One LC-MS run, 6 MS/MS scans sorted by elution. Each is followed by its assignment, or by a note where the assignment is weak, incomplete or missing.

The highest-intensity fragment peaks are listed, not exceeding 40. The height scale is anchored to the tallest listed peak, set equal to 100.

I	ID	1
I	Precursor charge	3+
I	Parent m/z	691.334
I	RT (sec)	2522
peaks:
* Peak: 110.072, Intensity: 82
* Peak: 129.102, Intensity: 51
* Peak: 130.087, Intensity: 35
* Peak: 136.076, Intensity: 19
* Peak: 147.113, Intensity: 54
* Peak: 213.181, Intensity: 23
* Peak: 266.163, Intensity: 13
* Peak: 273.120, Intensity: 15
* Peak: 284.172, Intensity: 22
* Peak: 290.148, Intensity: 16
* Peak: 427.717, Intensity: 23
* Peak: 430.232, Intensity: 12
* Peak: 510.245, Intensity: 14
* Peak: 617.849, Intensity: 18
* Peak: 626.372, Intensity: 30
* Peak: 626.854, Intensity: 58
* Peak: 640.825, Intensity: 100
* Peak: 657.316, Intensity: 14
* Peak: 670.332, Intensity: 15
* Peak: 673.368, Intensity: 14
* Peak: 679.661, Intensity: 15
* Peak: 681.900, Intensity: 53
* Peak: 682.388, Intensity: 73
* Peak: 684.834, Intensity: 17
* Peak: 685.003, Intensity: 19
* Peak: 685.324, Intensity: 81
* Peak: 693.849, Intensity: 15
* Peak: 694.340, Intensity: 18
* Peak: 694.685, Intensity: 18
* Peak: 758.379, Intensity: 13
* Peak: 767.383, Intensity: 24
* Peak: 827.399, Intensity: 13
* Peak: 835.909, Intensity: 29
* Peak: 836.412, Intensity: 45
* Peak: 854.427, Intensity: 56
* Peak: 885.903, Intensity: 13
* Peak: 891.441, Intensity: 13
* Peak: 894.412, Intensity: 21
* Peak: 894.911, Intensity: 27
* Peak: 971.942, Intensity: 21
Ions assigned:
m/z 147.11: y1 +K
m/z 284.17: y2 +H
m/z 693.85: y11 2+
m/z 767.38: y12 2+ +F
m/z 835.91: y13 2+ +H
m/z 657.32: y16 3+ +GNQ
m/z 273.12: b3 +TGN
m/z 894.41: b15 2+
m/z 129.10: y1-H2O
m/z 130.09: y1-NH3
m/z 266.16: y2-H2O
m/z 684.83: y11-H2O 2+
m/z 758.38: y12-H2O 2+
m/z 827.40: y13-NH3 2+
m/z 885.90: b15-NH3 2+
m/z 685.32: p-NH3 3+
m/z 110.07: Imm-H
m/z 136.08: Imm-Y
m/z 836.41: y13 2+ isotope
m/z 894.91: b15 2+ isotope
Match: TGNQHFGYLYGRYTEHK via the M+1 peak
Match probability: 90%
Next best: none found
Monoisotopic mass: 2069.9708 Da; Protein's organism: Mus musculus; Precursor neutral mass: 2070.980 Da (M+1 peak)

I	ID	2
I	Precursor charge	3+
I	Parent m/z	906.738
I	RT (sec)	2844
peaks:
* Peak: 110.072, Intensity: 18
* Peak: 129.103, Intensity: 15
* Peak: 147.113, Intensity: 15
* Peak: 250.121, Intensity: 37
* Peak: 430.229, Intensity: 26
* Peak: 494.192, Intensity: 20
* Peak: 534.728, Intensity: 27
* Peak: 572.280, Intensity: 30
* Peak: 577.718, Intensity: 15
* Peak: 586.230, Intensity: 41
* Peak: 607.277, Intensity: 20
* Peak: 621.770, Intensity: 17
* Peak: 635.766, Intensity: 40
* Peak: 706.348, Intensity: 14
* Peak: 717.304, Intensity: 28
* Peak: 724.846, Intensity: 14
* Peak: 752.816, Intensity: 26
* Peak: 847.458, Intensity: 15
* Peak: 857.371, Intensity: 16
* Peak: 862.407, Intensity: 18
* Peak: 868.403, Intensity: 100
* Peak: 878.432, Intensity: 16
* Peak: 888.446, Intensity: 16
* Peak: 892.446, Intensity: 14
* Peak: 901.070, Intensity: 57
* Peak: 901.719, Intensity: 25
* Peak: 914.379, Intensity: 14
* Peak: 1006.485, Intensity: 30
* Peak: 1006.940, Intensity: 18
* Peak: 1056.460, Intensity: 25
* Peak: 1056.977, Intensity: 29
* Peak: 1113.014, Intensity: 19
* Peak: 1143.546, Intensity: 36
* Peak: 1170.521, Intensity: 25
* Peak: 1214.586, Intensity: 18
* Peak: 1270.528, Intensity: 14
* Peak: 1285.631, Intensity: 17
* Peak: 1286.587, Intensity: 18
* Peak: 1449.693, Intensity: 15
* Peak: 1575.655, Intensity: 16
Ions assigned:
m/z 147.11: y1 +K
m/z 250.12: y2 +C
m/z 494.19: y4 +DE
m/z 607.28: y5 +I
m/z 706.35: y6 +V
m/z 892.45: y8 +SV
m/z 1006.49: y9 +N
m/z 1143.55: y10 +H
m/z 572.28: y10 2+
m/z 1214.59: y11 +A
m/z 1285.63: y12 +A
m/z 724.85: y13 2+ +Y
m/z 868.40: y23 3+
m/z 534.73: b9 2+
m/z 586.23: b10 2+ +C
m/z 1270.53: b11 +V
m/z 635.77: b11 2+
m/z 717.30: b12 2+ +Y
m/z 752.82: b13 2+ +A
m/z 1575.66: b14 +A
m/z 1006.94: b18 2+
m/z 1056.46: b19 2+ +V
m/z 1113.01: b20 2+ +I
m/z 1170.52: b21 2+ +D
m/z 129.10: y1-H2O
m/z 577.72: b10-NH3 2+
m/z 901.07: p-NH3 3+
m/z 110.07: Imm-H
Match: N[+0.9840]HRESNSNQCVYAAHNSVVIDECK
Match probability: 40%
Next best: NHRESN[+0.9840]SNQCVYAAHNSVVIDECK 30%; NHRESNSN[+0.9840]QCVYAAHNSVVIDECK 25%
Precursor neutral mass: 2717.192 Da

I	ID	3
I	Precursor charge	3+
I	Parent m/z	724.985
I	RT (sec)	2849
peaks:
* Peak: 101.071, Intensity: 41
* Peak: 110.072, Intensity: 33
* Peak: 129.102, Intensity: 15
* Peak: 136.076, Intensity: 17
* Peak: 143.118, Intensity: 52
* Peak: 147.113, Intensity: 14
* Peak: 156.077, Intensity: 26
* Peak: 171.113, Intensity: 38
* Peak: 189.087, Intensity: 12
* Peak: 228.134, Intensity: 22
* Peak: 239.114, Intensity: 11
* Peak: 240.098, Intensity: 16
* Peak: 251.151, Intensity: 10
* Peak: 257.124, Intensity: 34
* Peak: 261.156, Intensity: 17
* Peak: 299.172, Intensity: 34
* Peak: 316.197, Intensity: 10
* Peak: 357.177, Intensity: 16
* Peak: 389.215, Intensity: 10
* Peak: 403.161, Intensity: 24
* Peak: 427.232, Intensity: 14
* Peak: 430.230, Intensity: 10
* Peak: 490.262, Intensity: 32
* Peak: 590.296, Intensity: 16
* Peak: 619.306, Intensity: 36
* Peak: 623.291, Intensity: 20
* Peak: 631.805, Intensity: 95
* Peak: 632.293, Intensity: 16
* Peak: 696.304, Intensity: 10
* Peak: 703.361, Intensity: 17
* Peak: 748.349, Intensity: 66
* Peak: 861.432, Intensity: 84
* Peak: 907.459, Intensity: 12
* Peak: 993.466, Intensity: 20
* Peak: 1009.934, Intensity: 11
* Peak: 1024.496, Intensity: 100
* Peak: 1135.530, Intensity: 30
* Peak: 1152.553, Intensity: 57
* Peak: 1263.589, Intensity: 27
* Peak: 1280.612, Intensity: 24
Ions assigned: nothing assigned
Match: no confident match
Precursor neutral mass: 2171.933 Da

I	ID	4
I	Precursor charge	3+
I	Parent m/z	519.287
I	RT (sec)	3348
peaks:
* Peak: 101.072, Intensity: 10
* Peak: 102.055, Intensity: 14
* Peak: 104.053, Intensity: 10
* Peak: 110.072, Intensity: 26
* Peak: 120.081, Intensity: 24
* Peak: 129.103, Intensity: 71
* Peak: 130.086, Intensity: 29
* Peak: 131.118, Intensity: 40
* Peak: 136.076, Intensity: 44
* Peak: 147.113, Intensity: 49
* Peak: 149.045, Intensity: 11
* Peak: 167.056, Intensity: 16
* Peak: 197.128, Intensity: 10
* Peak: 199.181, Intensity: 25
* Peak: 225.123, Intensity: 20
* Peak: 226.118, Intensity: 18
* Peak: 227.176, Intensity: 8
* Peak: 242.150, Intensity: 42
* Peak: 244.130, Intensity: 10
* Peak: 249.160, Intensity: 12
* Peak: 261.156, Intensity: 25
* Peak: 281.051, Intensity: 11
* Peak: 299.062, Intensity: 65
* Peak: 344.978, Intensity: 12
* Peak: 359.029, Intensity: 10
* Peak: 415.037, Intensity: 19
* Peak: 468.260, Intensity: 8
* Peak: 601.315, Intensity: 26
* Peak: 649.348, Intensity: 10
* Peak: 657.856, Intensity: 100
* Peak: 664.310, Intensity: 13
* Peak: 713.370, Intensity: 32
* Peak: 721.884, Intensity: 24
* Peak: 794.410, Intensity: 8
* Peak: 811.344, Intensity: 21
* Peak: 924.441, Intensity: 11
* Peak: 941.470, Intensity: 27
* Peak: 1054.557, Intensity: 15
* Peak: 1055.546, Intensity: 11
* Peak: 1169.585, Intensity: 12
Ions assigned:
m/z 147.11: y1 +K
m/z 261.16: y2 +N
m/z 601.32: y10 2+
m/z 657.86: y11 2+ +L
m/z 721.88: y12 2+ +Q
m/z 242.15: b2 +LQ
m/z 129.10: y1-H2O
m/z 130.09: y1-NH3
m/z 244.13: y2-NH3
m/z 649.35: y11-NH3 2+
m/z 713.37: y12-NH3 2+
m/z 225.12: b2-NH3
m/z 101.07: Imm-Q
m/z 102.06: Imm-E
Match: LQLAIRNDEELNK
Match probability: 90%
Next best: none found
Monoisotopic mass: 1554.8366 Da; Precursor neutral mass: 1554.839 Da

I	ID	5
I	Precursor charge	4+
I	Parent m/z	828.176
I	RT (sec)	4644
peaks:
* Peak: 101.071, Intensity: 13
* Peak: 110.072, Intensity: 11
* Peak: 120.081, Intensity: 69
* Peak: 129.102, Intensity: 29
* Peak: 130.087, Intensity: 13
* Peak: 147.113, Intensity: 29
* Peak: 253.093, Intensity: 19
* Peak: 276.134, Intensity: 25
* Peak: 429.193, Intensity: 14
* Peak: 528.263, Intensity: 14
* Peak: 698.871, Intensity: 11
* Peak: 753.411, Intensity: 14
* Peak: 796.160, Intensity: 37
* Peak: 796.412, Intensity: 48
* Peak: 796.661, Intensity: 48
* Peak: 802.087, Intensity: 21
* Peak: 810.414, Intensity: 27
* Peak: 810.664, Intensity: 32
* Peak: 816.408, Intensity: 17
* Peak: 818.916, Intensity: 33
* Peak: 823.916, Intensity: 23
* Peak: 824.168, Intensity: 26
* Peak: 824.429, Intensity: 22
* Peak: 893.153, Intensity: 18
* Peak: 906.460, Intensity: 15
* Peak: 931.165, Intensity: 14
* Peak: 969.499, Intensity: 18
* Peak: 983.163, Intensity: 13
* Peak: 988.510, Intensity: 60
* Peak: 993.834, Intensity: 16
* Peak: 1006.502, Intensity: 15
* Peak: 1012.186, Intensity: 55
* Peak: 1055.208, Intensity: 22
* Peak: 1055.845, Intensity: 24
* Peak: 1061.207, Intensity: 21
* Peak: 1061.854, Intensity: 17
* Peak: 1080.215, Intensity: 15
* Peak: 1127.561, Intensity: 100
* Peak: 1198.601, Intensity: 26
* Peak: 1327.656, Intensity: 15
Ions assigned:
m/z 147.11: y1 +K
m/z 906.46: y9
m/z 969.50: y18 2+
m/z 931.17: y26 3+
m/z 988.51: y28 3+ +GD
m/z 1012.19: y29 3+ +A
m/z 1061.21: y30 3+ +F
m/z 796.16: y30 4+
m/z 1080.22: y31 3+ +G
m/z 810.41: y31 4+
m/z 276.13: b3 +AGF
m/z 802.09: b23 3+
m/z 1055.21: b31 3+
m/z 129.10: y1-H2O
m/z 130.09: y1-NH3
m/z 101.07: a2
m/z 823.92: p-NH3 4+
m/z 110.07: Imm-H
m/z 120.08: Imm-F
m/z 796.41: y30 4+ isotope
m/z 796.66: y30 4+ 2nd isotope
m/z 810.66: y31 4+ isotope
m/z 824.17: p-NH3 4+ isotope
Match: AGFAGDDAPRAVFPSIVGRPRHQ[+0.9840]GVMVGMGQK
Match probability: 45%
Next best: AGFAGDDAPRAVFPSIVGRPRHQGVMVGMGQK via the M+1 peak 15%; AGFAGDDAPRAVFPSIVGRPR[+0.9840]HQGVMVGMGQK 5%; AGFAGDDAPRAVFPSIVGR[+0.9840]PRHQGVMVGMGQK 5%
Precursor neutral mass: 3308.675 Da

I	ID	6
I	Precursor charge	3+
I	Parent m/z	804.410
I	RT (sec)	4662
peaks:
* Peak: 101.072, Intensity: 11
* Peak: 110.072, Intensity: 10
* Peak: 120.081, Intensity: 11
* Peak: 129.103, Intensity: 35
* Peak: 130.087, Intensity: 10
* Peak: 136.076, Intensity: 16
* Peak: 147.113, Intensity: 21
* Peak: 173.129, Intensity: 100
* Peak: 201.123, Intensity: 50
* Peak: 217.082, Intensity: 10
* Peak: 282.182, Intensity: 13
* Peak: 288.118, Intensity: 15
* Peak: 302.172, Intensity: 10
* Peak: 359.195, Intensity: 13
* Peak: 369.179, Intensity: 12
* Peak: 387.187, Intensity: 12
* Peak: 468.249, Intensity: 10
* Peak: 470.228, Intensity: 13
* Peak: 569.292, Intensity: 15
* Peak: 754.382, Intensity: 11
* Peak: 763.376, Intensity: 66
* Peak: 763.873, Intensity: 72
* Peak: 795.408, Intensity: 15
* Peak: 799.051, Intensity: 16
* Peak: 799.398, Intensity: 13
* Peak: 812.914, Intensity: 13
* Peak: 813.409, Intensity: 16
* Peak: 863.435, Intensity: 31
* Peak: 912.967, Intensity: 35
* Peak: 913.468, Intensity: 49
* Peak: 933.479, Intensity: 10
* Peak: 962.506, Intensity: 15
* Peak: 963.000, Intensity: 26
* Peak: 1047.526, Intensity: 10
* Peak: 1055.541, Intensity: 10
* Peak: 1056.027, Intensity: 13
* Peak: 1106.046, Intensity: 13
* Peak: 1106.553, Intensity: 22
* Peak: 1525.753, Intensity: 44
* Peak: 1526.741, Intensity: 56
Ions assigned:
m/z 147.11: y1 +K
m/z 933.48: y8
m/z 1047.53: y9 +N
m/z 1525.75: y13
m/z 763.38: y13 2+
m/z 812.91: y14 2+ +V
m/z 863.44: y15 2+ +T
m/z 912.97: y16 2+ +V
m/z 962.51: y17 2+ +V
m/z 1055.54: y19 2+ +N[+0.9840]A
m/z 1106.05: y20 2+ +T
m/z 201.12: b2 +TV
m/z 302.17: b3 +T
m/z 129.10: y1-H2O
m/z 130.09: y1-NH3
m/z 754.38: y13-H2O 2+
m/z 470.23: b5-H2O
m/z 569.29: b6-H2O
m/z 173.13: a2
m/z 217.08: int. TN[+0.9840]
m/z 288.12: int. TN[+0.9840]A
m/z 387.19: int. VTN[+0.9840]A
m/z 101.07: Imm-Q
m/z 120.08: Imm-F
m/z 136.08: Imm-Y
m/z 763.87: y13 2+ isotope
m/z 813.41: y14 2+ isotope
m/z 913.47: y16 2+ isotope
m/z 963.00: y17 2+ isotope
m/z 1106.55: y20 2+ isotope
Match: TVTN[+0.9840]AVVTVPAYFNDSQRQATK
Match probability: 85%
Next best: none found
Monoisotopic mass: 2410.2129 Da; Protein's organism: Mus musculus; Precursor neutral mass: 2410.208 Da

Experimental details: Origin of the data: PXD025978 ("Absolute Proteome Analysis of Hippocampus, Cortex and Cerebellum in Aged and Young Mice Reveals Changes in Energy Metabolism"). Taxon: Mus musculus. The sample: strain: C57BL/10J; extract: SDS lysate, MED FASP LysC and trypsin digest. Proteins were cut into peptides with trypsin. For these measurements the instrument was Q Exactive HF and fragmentation was done by HCD.